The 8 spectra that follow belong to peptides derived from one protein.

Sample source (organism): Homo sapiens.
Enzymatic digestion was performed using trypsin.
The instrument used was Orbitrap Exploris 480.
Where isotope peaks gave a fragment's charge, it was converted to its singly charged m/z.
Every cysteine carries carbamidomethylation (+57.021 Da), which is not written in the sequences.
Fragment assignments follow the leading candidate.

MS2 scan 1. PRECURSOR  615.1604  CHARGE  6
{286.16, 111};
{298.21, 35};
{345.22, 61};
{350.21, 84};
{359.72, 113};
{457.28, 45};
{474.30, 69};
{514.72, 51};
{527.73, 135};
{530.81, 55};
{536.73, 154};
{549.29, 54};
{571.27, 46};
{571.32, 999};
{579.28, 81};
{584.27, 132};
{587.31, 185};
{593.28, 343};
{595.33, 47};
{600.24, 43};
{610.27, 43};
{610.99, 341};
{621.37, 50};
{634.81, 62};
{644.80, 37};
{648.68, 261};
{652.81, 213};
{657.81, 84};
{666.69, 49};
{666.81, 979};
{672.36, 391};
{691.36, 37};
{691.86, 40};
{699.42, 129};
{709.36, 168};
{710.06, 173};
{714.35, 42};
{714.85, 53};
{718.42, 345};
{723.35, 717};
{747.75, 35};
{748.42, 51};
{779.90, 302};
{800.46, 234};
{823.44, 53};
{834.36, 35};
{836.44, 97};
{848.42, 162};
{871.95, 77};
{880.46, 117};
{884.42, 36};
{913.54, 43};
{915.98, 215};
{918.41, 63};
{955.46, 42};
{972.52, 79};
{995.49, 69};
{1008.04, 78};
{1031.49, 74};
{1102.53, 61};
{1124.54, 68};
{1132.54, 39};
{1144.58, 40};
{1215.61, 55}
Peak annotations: 286.16 (y5++), 298.21 (internal ILA), 345.22 (y3), 350.21 (y6++), 457.28 (y8++), 527.73 (b9-H2O++), 530.81 (y9++), 536.73 (b9++), 549.29 (y14+++), 571.32 (y5), 584.27 (b10-H2O++), 587.31 (y15+++), 593.28 (b10++), 595.33 (y10++), 600.24 (b5), 610.99 (y16+++), 648.68 (y17+++), 657.81 (b11-H2O++), 666.81 (b11++), 672.36 (y18+++), 699.42 (y6), 710.06 (y19+++), 714.35 (b12-H2O++), 714.85 (b12-H2O++ isotope), 723.35 (b12++), 747.75 (y20+++), 779.90 (b13++), 800.46 (y7), 823.44 (y14++), 834.36 (b7), 836.44 (b14++), 871.95 (b15++), 880.46 (y15++), 913.54 (y8), 915.98 (y16++), 972.52 (y17++), 1008.04 (y18++)
Call: ISM(ox)DHPHHTLFIILALANANRDEFLTKPEVAR (98%)

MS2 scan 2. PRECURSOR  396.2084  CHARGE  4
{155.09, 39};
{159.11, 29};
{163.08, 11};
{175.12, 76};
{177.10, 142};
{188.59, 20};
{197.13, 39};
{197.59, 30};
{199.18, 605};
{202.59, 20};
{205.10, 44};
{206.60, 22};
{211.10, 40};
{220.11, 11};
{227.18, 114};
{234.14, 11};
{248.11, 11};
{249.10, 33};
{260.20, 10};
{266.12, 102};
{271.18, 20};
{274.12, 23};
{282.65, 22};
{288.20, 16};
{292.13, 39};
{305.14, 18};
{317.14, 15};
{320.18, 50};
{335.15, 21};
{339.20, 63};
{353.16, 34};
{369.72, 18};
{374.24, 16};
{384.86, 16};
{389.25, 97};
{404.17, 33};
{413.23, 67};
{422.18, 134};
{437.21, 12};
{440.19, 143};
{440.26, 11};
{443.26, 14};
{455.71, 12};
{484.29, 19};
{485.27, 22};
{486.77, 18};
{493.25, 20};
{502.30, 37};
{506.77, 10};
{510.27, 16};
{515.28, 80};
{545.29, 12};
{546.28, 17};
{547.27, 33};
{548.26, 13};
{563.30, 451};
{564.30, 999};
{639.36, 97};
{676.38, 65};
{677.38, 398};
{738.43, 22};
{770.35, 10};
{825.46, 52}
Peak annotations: 248.11 (b2-H2O), 249.10 (b2-NH3), 260.20 (y2), 266.12 (b2), 274.12 (internal GFS-H2O), 292.13 (internal GFS), 320.18 (y5++), 335.15 (b3-H2O), 353.16 (b3), 369.72 (y6++), 374.24 (y3), 413.23 (y7++), 422.18 (b4-H2O), 440.19 (b4), 484.29 (y4-H2O), 485.27 (y4-NH3), 486.77 (y8++), 493.25 (internal HQNL), 502.30 (y4), 506.77 (y9-NH3++), 515.28 (y9++), 639.36 (y5), 738.43 (y6), 825.46 (y7)
Call: HQSSIGFSVHQNLK (99%)

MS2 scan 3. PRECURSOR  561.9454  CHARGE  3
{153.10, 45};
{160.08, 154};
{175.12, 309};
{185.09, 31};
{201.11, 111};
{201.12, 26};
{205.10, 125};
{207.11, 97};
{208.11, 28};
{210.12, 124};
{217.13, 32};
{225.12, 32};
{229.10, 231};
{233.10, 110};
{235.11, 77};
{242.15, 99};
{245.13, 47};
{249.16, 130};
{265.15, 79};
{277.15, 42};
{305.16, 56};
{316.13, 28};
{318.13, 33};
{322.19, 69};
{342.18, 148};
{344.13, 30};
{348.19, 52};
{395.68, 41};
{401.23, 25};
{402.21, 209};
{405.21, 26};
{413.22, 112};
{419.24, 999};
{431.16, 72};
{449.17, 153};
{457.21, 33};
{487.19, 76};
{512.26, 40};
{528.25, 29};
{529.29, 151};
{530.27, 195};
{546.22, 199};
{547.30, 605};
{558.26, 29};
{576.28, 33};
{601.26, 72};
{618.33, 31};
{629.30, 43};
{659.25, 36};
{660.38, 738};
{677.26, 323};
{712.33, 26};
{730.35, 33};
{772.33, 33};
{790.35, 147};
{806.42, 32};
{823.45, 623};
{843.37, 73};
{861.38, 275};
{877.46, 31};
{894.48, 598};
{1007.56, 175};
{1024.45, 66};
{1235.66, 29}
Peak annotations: 175.12 (y1), 201.11 (internal PM-CO), 205.10 (a2), 207.11 (internal AY-CO), 210.12 (y3++), 217.13 (internal PF-CO), 229.10 (internal PM), 233.10 (b2), 235.11 (internal AY), 242.15 (internal LQ), 245.13 (internal PF), 249.16 (internal YL-CO), 277.15 (internal YL), 305.16 (y2-NH3), 316.13 (b3-H2O), 318.13 (internal TTD), 322.19 (y2), 342.18 (internal PML), 344.13 (internal DPM), 348.19 (internal LAY), 401.23 (y3-H2O), 402.21 (y3-NH3), 405.21 (internal YLQ), 413.22 (internal PMLA), 419.24 (y3), 431.16 (b4-H2O), 449.17 (b4), 457.21 (internal DPML), 529.29 (y4-H2O), 530.27 (y4-NH3), 546.22 (b5), 547.30 (y4), 576.28 (internal PMLAY), 618.33 (y10++), 659.25 (b6-H2O), 660.38 (y5), 677.26 (b6), 772.33 (b7-H2O), 790.35 (b7), 806.42 (y6-NH3), 823.45 (y6), 843.37 (b8-H2O), 861.38 (b8), 877.46 (y7-NH3), 894.48 (y7), 1007.56 (y8), 1024.45 (b9), 1235.66 (y10)
Call: MTTDPMLAYLQPFR (99%)

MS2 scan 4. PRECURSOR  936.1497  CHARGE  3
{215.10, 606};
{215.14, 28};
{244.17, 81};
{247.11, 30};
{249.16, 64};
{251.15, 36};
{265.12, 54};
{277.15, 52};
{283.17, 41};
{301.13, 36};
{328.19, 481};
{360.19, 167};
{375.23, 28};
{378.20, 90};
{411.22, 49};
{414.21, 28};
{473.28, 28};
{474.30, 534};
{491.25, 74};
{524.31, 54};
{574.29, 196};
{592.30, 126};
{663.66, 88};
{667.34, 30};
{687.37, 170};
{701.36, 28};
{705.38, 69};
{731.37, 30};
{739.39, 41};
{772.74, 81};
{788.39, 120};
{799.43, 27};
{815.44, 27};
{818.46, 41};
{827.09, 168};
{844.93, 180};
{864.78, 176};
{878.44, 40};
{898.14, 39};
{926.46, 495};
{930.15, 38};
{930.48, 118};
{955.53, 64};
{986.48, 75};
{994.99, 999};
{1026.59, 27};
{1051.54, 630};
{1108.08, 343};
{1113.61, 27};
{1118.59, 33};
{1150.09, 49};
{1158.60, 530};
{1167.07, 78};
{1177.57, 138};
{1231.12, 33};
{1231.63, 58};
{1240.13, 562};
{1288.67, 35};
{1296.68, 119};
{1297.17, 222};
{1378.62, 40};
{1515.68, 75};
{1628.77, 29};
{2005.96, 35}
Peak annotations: 215.10 (b2), 215.14 (internal TL), 247.11 (internal YT-H2O), 249.16 (internal IY-CO), 251.15 (internal IH), 265.12 (internal YT), 277.15 (internal IY), 301.13 (internal HY), 328.19 (b3), 360.19 (internal IYT-H2O), 375.23 (y3), 378.20 (internal IYT), 414.21 (internal IHY), 474.30 (y4), 491.25 (b4), 574.29 (b5-H2O), 592.30 (b5), 667.34 (y11++), 687.37 (b6-H2O), 705.38 (b6), 731.37 (y12++), 788.39 (y13++), 815.44 (b13++), 818.46 (b7), 827.09 (y20+++), 844.93 (y14++), 864.78 (y21+++), 926.46 (y15++), 930.15 (precursor-H2O+++), 930.48 (precursor-NH3+++), 955.53 (b8), 986.48 (y16-NH3++), 994.99 (y16++), 1051.54 (y17++), 1108.08 (y18++), 1118.59 (b9), 1150.09 (y19-NH3++), 1158.60 (y19++), 1167.07 (b19++), 1177.57 (y10), 1231.12 (y20-H2O++), 1231.63 (y20-NH3++), 1240.13 (y20++), 1296.68 (y21++), 1297.17 (y21++ isotope)
Call: DVIYTLIHYINQRPSCIMDVSLR (99%)

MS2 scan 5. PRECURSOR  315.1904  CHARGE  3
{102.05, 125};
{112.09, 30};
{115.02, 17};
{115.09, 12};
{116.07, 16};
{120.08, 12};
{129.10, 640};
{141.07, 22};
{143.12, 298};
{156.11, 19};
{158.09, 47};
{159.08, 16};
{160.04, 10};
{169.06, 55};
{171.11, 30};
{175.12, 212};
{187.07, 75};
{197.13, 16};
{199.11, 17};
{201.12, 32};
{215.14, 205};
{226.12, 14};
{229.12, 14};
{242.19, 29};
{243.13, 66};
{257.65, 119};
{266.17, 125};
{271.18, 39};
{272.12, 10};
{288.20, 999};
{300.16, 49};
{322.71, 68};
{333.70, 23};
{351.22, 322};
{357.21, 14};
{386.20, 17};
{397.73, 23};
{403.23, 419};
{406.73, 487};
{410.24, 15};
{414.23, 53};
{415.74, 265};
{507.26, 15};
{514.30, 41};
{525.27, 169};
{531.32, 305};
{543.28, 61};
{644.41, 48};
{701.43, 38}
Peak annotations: 102.05 (immonium E), 112.09 (immonium R-NH3), 143.12 (internal GL-CO), 158.09 (y1-NH3), 159.08 (internal EG-CO), 169.06 (internal EG-H2O), 171.11 (internal GL), 175.12 (y1), 187.07 (internal EG), 201.12 (internal DL-CO), 215.14 (a2), 229.12 (internal DL), 242.19 (internal LK), 243.13 (b2), 257.65 (y4-NH3++), 266.17 (y4++), 288.20 (y2), 300.16 (b3), 322.71 (y5++), 351.22 (y6++), 357.21 (internal LKD), 386.20 (y3-NH3), 403.23 (y3), 406.73 (y7-H2O++), 414.23 (internal GLKD), 415.74 (y7++), 514.30 (y4-NH3), 531.32 (y4), 644.41 (y5), 701.43 (y6)
Call: LEGLKDLR (99%)

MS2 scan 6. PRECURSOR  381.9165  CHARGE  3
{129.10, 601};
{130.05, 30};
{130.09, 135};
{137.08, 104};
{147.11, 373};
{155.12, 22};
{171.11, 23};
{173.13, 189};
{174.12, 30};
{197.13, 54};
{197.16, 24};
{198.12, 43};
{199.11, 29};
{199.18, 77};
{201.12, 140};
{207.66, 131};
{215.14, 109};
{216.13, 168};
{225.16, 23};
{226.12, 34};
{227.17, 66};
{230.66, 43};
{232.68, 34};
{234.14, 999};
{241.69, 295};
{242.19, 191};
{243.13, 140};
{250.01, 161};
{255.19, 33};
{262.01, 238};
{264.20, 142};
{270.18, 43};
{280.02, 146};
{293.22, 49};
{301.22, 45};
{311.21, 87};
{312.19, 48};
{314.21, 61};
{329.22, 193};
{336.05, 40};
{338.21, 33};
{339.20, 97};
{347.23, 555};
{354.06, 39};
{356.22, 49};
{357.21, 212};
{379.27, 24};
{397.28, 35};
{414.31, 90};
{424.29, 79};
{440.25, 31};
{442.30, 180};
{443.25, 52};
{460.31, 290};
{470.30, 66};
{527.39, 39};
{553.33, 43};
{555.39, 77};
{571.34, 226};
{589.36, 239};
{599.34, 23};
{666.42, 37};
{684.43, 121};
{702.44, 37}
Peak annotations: 129.10 (y1-H2O), 130.09 (y1-NH3), 147.11 (y1), 173.13 (internal SI-CO), 174.12 (y3++), 199.18 (internal IL-CO), 201.12 (internal SI), 215.14 (internal LE-CO), 216.13 (y2-H2O), 225.16 (b2-NH3), 227.17 (internal IL), 230.66 (y4++), 234.14 (y2), 242.19 (b2), 243.13 (internal LE), 301.22 (a3), 311.21 (b3-H2O), 312.19 (b3-NH3), 314.21 (internal SIL), 329.22 (b3), 338.21 (internal ILE-H2O), 347.23 (y3), 356.22 (internal ILE), 414.31 (a4), 424.29 (b4-H2O), 442.30 (b4), 443.25 (internal SILE), 460.31 (y4), 527.39 (a5), 555.39 (b5), 571.34 (y5-H2O), 589.36 (y5), 666.42 (b6-H2O), 684.43 (b6), 702.44 (y6)
Call: LKSILEILSK (99%)

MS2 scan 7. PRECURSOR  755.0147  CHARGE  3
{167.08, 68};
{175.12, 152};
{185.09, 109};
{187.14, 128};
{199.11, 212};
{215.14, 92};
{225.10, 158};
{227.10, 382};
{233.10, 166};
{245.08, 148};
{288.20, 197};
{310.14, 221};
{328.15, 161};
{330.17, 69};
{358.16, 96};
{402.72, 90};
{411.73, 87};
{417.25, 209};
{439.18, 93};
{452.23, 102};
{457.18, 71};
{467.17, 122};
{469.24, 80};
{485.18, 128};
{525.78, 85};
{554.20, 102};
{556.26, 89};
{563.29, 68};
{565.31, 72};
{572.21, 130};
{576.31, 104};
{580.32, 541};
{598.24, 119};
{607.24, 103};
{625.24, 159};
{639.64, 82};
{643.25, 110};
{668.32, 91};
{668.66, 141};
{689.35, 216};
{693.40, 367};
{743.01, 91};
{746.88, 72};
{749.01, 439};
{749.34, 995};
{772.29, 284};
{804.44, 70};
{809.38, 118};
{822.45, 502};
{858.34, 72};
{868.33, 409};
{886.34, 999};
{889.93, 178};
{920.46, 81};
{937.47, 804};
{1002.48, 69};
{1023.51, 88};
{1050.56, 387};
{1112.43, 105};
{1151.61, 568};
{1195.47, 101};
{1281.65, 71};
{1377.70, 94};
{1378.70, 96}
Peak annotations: 187.14 (internal TL-CO), 199.11 (internal PE-CO), 215.14 (internal TL), 225.10 (internal SH), 227.10 (internal PE), 233.10 (a2), 245.08 (internal DE), 310.14 (internal PET-H2O), 328.15 (internal PET), 330.17 (internal TLD), 358.16 (internal LDE), 402.72 (y6-H2O++), 411.73 (y6++), 417.25 (y3), 457.18 (a4), 467.17 (b4-H2O), 469.24 (y7++), 485.18 (b4), 525.78 (y8++), 554.20 (b5-H2O), 556.26 (internal PETLD), 563.29 (y4-NH3), 572.21 (b5), 576.31 (y9++), 580.32 (y4), 598.24 (b11-H2O++), 607.24 (b11++), 625.24 (b6-H2O), 643.25 (b6), 668.32 (y17+++), 668.66 (y17+++ isotope), 689.35 (y11++), 693.40 (y5), 749.01 (precursor-H2O+++), 749.34 (precursor-NH3+++), 772.29 (b7), 804.44 (y6-H2O), 822.45 (y6), 858.34 (a8), 868.33 (b8-H2O), 886.34 (b8), 889.93 (y15++), 920.46 (y7-NH3), 937.47 (y7), 1050.56 (y8), 1112.43 (b10), 1151.61 (y9), 1195.47 (b11-H2O), 1377.70 (y11), 1378.70 (y11 isotope)
Call: EMSHSAENPETLDEIYNRK (99%)

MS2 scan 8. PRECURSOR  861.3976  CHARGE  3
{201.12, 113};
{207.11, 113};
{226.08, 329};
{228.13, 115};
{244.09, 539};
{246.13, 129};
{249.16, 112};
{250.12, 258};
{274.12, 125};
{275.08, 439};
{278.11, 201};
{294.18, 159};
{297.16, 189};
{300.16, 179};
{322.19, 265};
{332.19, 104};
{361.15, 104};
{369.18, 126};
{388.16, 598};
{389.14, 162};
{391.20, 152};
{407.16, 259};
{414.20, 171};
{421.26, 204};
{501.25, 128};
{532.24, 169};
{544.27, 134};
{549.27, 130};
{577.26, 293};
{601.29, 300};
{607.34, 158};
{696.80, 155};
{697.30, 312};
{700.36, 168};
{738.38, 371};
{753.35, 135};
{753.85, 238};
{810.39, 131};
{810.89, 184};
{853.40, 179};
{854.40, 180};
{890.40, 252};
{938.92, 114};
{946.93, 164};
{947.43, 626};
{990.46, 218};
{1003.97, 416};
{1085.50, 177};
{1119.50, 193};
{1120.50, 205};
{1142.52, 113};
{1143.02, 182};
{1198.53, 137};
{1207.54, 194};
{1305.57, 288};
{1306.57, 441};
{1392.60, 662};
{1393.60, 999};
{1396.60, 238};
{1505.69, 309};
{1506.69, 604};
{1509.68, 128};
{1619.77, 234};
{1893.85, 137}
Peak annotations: 300.16 (b3), 322.19 (y2), 388.16 (internal INC), 391.20 (internal NYI), 407.16 (internal ENY), 414.20 (b4), 421.26 (y3), 501.25 (internal INCL), 549.27 (a5), 577.26 (b5), 607.34 (y4), 696.80 (y11++), 738.38 (y5), 753.35 (y12++), 753.85 (y12++ isotope), 853.40 (y6), 854.40 (y6 isotope), 946.93 (y15++), 990.46 (y7), 1119.50 (y8), 1120.50 (y8 isotope), 1305.57 (y10), 1306.57 (y10 isotope), 1392.60 (y11), 1393.60 (y11 isotope), 1505.69 (y12)
Call: AVENYINCLLSGEEHDMWVFR (99%)

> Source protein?
Serine-protein kinase ATM (ATM, Q13315).